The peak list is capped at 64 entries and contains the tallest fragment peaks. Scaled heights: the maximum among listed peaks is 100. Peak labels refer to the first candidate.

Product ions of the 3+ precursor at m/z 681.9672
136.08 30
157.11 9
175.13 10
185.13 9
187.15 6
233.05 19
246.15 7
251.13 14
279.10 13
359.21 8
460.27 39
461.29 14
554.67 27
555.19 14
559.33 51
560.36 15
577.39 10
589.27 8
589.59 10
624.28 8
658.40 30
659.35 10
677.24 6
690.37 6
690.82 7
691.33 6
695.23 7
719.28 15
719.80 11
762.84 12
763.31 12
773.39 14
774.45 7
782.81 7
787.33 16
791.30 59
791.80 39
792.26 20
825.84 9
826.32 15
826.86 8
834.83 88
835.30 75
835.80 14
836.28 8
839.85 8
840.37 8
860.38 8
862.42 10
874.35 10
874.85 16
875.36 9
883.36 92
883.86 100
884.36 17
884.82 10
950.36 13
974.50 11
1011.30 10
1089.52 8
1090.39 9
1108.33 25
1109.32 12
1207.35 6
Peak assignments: no assignments
Candidate: not identified
Precursor neutral mass: 2042.880 Da

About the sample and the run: Species of origin: Trichodesmium erythraeum IMS101. Experimental condition: strain: IMS101. Digestion was done with trypsin. Data were collected on Orbitrap Fusion. Fragment m/z values are accurate only to about 0.5.